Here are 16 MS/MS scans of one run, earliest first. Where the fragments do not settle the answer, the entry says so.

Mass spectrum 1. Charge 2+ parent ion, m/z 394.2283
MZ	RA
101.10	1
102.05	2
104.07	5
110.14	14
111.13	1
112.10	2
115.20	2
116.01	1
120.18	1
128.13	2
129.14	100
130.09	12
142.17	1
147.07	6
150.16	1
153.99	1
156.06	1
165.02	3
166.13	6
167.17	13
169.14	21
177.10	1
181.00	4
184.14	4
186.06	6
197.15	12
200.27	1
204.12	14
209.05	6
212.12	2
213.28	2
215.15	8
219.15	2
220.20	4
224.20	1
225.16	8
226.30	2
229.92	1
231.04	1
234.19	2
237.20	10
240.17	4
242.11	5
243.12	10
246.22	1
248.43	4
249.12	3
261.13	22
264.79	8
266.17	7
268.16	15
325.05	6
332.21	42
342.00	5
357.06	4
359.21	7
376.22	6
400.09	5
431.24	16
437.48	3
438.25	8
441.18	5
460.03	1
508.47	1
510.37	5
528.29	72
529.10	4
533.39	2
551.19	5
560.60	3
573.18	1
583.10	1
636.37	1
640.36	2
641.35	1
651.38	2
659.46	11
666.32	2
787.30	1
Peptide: KMPVAGGK
Posterior probability: 99%
Alternatives: none close
Modified residues: none | Calculated monoisotopic mass: 786.4422 Da | Mass error: -0.2 ppm | Matched intensity: 54%
Annotation: imm. M = 104.07; y(1)-H2O = 129.14; y(1) = 147.07; y(2)-H2O = 186.06; y(2) = 204.12; b(2)-H2O = 242.11; b(2)-NH3 or y(3)-H2O = 243.12; y(3) = 261.13; y(4) = 332.21; y(5) = 431.24; b(4)-H2O = 438.25; y(6) = 528.29; y(6) isotope = 529.10; y(7) = 659.46

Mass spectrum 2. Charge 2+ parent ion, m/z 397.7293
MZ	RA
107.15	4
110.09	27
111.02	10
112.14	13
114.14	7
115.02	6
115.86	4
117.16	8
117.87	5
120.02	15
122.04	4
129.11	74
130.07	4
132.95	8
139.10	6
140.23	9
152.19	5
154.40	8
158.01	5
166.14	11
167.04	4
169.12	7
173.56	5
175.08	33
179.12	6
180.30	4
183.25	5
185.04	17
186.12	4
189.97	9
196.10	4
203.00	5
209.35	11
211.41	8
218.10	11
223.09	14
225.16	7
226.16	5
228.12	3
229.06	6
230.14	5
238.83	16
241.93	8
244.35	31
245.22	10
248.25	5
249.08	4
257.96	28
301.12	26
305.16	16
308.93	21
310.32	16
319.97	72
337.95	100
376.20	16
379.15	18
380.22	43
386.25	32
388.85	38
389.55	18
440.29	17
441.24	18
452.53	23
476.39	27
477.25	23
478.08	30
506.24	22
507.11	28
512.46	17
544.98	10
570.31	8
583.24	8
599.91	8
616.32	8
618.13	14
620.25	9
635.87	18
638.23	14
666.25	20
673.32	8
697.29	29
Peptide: no reliable match

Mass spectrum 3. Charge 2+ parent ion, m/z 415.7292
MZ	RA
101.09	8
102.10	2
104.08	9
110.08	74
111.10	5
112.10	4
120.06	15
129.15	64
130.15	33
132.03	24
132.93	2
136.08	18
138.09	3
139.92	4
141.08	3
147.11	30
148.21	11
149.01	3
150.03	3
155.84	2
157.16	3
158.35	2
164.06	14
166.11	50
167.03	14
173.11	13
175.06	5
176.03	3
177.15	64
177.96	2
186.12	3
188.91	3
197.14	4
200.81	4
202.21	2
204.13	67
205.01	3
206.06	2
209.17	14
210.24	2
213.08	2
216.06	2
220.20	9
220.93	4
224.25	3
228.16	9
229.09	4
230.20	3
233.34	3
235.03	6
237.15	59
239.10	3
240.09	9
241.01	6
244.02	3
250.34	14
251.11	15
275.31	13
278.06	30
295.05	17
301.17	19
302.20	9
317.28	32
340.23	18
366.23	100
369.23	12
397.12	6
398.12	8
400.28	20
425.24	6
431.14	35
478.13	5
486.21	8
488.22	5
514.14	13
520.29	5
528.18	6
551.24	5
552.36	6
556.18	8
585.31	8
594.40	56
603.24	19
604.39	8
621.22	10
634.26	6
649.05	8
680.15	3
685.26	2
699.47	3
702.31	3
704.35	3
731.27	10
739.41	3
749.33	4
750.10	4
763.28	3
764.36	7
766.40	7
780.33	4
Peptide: VHYNIGK
Posterior probability: 90%
Alternatives: none close
Modified residues: none | Calculated monoisotopic mass: 829.4446 Da | Mass error: -1.0 ppm | Matched intensity: 46%
Annotation: imm. H = 110.08; y(1)-H2O = 129.15; imm. Y = 136.08; y(1) = 147.11; y(2)-H2O = 186.12; y(2) = 204.13; a(2) = 209.17; b(2) = 237.15; y(3) = 317.28; y(6)++ = 366.23; b(3) = 400.28; y(4) = 431.14; b(4) = 514.14; y(5) = 594.40; y(6) = 731.27

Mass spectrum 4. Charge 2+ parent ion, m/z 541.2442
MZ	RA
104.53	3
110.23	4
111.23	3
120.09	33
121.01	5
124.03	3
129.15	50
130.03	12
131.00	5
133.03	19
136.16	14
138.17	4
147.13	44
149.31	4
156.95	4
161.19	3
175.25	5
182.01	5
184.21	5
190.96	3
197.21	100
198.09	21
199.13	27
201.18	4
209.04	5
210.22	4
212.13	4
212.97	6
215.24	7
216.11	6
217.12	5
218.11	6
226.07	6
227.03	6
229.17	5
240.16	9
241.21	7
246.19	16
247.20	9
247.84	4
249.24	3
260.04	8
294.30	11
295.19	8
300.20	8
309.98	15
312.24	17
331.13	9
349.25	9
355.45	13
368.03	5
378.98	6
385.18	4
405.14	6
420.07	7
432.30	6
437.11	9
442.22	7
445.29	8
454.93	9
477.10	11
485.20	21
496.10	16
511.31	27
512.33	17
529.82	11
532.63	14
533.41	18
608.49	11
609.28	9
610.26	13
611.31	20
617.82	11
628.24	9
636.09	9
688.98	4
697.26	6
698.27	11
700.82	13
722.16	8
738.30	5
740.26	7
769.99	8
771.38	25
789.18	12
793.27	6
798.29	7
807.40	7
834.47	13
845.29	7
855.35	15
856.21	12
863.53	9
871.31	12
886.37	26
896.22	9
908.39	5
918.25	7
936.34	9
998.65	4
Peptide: unidentified

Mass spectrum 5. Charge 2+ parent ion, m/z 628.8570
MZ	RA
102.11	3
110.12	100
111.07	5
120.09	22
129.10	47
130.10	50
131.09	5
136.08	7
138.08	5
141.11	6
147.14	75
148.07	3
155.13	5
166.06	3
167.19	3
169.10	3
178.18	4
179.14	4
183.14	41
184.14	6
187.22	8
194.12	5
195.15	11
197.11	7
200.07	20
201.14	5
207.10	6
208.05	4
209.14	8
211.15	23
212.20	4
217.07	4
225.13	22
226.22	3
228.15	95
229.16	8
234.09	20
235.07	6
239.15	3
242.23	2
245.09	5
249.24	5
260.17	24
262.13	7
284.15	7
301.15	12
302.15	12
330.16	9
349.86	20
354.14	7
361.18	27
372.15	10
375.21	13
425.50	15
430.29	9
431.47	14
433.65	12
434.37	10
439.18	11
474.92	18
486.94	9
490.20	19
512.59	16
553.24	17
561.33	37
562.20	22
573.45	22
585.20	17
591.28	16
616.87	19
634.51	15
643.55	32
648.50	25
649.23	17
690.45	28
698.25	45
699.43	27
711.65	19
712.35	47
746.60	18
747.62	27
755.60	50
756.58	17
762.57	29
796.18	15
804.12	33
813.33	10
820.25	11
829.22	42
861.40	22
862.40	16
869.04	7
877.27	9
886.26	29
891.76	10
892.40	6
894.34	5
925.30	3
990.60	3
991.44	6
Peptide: unknown

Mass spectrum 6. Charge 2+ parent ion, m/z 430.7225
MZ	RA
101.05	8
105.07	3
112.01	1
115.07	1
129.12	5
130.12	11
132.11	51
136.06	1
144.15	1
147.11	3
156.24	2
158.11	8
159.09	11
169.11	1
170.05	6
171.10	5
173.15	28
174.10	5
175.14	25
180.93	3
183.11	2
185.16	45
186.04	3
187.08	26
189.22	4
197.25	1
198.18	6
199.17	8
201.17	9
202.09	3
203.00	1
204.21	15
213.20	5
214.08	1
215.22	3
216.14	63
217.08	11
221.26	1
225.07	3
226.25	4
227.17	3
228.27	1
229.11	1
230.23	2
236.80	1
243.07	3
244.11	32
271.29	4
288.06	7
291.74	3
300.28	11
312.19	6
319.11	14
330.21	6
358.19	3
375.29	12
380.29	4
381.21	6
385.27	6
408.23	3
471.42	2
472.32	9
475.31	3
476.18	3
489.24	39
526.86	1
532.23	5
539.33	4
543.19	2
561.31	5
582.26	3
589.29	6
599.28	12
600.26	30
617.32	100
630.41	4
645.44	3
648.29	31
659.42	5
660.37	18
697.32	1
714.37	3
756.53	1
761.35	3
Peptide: no reliable match

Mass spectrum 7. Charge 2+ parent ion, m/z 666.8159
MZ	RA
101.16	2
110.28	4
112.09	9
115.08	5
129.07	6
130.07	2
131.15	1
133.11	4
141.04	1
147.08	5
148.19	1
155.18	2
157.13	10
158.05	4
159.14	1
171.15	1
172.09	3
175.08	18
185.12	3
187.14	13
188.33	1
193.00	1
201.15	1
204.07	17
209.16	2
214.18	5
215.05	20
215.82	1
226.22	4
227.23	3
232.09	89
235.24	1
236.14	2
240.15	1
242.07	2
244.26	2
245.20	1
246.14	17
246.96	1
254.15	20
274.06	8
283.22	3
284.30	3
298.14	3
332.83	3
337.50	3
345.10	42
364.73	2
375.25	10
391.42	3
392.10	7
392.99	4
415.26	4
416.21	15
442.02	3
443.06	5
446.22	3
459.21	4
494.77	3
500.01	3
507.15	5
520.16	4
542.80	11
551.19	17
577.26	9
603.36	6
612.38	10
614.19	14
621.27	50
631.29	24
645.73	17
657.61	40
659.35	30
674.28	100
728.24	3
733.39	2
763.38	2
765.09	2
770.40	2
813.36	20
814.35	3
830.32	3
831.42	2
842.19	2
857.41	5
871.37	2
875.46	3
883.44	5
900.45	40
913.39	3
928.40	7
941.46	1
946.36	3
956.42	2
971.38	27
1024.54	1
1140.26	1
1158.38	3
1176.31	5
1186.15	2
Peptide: unknown

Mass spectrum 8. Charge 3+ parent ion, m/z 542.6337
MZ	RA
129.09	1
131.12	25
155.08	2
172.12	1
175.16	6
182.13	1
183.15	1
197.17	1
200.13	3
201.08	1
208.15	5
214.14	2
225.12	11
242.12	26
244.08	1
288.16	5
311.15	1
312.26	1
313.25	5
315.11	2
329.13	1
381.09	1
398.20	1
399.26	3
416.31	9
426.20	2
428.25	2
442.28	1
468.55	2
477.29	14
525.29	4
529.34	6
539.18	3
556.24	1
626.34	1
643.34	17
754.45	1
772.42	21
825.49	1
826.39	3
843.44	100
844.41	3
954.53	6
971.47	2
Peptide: no peptide assigned

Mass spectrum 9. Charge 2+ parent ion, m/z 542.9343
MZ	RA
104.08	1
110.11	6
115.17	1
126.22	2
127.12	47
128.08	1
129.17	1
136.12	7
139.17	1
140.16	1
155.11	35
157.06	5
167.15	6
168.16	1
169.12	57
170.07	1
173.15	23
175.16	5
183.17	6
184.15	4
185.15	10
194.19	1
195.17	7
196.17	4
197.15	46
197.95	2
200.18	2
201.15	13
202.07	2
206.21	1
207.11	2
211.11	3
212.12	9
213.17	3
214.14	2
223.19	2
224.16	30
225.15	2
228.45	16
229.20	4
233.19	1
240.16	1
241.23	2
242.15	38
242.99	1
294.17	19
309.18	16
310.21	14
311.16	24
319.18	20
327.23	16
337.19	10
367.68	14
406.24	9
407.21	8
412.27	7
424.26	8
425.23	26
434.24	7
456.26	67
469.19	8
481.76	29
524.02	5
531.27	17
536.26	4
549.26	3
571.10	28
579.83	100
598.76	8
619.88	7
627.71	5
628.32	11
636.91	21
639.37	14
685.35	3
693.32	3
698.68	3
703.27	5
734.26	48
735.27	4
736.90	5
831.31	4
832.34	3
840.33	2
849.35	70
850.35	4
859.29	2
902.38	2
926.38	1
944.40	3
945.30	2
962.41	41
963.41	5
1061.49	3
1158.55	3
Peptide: unknown

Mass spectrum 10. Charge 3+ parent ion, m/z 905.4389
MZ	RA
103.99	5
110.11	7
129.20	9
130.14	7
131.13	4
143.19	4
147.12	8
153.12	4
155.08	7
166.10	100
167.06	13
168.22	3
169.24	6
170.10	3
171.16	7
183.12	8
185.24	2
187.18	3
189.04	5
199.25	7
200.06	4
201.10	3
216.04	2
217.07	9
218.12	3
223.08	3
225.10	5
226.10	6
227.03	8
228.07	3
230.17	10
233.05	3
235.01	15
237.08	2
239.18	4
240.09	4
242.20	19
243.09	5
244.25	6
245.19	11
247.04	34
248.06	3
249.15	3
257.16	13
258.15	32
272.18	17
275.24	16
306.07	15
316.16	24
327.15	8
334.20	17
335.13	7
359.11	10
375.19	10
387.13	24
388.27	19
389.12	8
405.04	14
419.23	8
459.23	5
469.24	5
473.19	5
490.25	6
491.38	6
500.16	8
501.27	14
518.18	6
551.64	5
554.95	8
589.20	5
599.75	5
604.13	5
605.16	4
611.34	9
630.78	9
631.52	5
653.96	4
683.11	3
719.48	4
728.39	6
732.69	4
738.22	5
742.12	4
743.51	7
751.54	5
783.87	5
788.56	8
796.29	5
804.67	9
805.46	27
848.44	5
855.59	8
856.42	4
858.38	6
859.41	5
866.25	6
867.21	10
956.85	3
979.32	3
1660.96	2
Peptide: VM(ox)SAILMENTPGSENHEDIELLQK
Posterior probability: 99%
Alternatives: none close
Modified residues: oxidation on M2 | Calculated monoisotopic mass: 2713.2939 Da | Mass error: +0.4 ppm | Matched intensity: 29%
Annotation: imm. M = 103.99; imm. H = 110.11; y(1)-H2O = 129.20; y(1) = 147.12; b(2) = 247.04; y(2)-H2O = 257.16; y(2)-NH3 = 258.15; y(2) = 275.24; a(3) = 306.07; b(3) = 334.20; b(4)-H2O = 387.13; b(4) = 405.04; b(5)-H2O = 500.16; y(4) = 501.27; b(5) = 518.18; b(12)++ = 630.78; y(6) = 743.51; y(14)++ = 804.67; y(7) = 858.38

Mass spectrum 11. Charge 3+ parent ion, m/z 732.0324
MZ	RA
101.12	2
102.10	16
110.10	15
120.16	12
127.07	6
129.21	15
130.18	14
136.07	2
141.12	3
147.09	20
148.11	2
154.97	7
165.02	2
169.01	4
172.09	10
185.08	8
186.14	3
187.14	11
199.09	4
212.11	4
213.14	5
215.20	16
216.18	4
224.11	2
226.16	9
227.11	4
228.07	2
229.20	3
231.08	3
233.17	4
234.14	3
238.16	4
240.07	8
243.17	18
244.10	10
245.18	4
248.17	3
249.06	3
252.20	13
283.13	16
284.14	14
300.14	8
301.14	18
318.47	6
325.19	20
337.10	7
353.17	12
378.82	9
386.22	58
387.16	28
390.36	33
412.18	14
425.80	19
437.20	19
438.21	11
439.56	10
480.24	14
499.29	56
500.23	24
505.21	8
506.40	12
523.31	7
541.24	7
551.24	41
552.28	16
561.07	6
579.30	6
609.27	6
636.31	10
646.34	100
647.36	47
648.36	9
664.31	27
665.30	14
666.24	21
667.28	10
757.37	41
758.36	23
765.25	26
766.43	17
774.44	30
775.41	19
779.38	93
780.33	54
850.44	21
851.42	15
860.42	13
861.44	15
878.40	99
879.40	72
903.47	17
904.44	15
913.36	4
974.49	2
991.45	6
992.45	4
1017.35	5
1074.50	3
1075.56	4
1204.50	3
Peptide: unassigned

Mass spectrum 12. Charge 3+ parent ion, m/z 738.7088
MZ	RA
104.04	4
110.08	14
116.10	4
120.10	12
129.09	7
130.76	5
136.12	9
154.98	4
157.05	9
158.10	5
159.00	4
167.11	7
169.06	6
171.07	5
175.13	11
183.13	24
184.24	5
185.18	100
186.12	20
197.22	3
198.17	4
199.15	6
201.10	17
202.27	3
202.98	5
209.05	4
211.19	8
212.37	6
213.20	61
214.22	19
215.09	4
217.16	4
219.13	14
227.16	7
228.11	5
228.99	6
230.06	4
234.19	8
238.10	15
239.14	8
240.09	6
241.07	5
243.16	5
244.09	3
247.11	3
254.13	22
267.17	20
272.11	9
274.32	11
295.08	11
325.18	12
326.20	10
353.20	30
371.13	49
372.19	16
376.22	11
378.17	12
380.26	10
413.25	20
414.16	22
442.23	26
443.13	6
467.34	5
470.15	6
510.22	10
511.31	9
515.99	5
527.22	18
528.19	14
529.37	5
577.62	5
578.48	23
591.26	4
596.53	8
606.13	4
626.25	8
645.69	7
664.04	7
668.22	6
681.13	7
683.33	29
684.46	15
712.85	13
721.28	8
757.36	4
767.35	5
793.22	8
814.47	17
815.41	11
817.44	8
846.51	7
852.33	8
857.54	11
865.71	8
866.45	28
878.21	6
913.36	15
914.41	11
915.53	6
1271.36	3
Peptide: no reliable match

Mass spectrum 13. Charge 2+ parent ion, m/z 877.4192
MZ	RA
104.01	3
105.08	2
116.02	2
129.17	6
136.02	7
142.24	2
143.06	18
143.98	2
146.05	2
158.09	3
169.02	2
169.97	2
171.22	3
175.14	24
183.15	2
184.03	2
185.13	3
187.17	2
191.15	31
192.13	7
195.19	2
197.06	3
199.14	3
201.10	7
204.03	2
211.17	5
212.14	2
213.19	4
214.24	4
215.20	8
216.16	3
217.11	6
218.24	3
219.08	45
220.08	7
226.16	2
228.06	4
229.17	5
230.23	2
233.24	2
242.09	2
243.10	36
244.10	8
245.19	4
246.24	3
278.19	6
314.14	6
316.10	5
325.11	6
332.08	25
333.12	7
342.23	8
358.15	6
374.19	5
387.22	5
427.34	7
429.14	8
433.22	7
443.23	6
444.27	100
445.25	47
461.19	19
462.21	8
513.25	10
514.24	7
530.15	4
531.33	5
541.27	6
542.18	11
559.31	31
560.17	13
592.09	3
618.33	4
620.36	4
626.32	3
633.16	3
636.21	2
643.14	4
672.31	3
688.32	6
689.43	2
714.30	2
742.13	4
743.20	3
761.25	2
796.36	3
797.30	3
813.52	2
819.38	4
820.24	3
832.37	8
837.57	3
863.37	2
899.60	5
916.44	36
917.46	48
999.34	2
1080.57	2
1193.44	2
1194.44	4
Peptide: no reliable match

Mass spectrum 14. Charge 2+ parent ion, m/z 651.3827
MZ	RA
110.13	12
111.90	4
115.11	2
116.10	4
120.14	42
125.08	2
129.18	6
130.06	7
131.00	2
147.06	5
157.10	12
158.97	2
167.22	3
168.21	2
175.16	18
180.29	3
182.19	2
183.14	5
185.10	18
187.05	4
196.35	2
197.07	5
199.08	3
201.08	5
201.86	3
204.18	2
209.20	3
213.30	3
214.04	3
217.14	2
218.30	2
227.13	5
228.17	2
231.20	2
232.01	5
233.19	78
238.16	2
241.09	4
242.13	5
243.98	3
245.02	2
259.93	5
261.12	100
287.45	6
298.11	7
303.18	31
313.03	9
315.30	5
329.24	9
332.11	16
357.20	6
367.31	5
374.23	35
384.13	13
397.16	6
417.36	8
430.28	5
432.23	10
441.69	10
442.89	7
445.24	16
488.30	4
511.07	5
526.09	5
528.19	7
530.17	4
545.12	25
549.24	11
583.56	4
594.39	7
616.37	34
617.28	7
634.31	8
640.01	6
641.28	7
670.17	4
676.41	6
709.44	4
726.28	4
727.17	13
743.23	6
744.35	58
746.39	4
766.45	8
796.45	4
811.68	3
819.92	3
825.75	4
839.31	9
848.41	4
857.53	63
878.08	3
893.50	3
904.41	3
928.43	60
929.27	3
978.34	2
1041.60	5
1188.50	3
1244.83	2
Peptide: LFLALQALEGAR
Posterior probability: 99%
Alternatives: none close
Modified residues: none | Calculated monoisotopic mass: 1300.7503 Da | Mass error: +0.4 ppm | Matched intensity: 60%
Annotation: imm. F = 120.14; y(1)-H2O = 157.10; y(1) = 175.16; a(2) = 233.19; b(2) = 261.12; y(3) = 303.18; b(3) = 374.23; a(4) = 417.36; y(4) = 432.23; b(4) = 445.24; y(5) = 545.12; y(6) = 616.37; y(6) isotope = 617.28; y(7)-H2O = 726.28; y(7) = 744.35; y(8) = 857.53; y(9) = 928.43; y(9) isotope = 929.27; y(10) = 1041.60

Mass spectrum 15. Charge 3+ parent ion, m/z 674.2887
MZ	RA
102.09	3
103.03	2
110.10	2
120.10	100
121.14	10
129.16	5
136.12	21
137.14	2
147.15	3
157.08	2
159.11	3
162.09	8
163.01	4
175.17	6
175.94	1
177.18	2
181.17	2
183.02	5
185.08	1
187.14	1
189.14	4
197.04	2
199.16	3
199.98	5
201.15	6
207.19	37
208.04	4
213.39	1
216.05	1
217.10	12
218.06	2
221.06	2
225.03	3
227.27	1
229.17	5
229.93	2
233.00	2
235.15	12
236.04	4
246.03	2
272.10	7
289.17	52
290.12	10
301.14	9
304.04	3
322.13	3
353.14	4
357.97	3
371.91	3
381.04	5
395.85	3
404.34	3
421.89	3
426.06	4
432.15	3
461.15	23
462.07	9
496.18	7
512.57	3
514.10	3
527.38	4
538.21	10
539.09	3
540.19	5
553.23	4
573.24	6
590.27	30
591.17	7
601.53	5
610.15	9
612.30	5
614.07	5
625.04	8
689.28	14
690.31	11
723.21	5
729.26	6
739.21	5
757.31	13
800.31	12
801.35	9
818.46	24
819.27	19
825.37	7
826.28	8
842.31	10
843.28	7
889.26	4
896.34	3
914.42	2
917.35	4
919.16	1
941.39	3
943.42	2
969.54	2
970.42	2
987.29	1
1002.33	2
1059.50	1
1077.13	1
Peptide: no reliable match

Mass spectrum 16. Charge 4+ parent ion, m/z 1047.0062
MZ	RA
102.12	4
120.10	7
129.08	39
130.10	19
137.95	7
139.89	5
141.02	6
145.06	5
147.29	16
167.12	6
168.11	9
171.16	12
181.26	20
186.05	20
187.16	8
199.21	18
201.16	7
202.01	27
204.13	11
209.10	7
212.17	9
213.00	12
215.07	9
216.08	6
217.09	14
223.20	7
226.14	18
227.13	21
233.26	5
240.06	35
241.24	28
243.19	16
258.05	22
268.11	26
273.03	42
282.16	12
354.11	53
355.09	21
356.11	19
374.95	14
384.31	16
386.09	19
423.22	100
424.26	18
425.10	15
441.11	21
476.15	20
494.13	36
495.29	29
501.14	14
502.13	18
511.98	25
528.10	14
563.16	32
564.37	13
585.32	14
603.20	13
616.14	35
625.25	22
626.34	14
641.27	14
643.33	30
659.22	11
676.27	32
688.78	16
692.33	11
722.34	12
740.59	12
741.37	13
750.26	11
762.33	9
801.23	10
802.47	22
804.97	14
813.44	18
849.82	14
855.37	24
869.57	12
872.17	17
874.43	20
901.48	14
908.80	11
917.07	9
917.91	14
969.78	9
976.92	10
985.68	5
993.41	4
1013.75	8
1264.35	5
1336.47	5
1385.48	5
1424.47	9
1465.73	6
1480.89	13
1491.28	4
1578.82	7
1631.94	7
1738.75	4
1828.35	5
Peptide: EQNSALPTSSQDEELM(ox)EVVEKSEEPAGQILSHLSSELK
Posterior probability: 90%
Alternatives: none close
Modified residues: oxidation on M16 | Calculated monoisotopic mass: 4183.9955 Da | Mass error: +0.1 ppm | Matched intensity: 26%
Annotation: y(1)-H2O = 129.08; b(2)-H2O = 240.06; b(2) = 258.05; y(5)++ = 282.16; b(3)-H2O = 354.11; b(4)-H2O = 441.11; y(4) = 476.15; a(5) = 502.13; y(5) = 563.16; b(6)-H2O = 625.25; b(6) = 643.33; y(6)-NH3 = 659.22; y(6) = 676.27; y(14)++ = 740.59; y(15)++ = 804.97; y(7) = 813.44; y(16)++ = 869.57; y(18)++ = 976.92; y(33)++ = 1828.35

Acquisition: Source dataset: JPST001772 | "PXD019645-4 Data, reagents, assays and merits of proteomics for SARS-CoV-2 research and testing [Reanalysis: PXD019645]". Digested with trypsin. The data come from Orbitrap Fusion Lumos. MS2 resolution: low (0.5 m/z tolerance).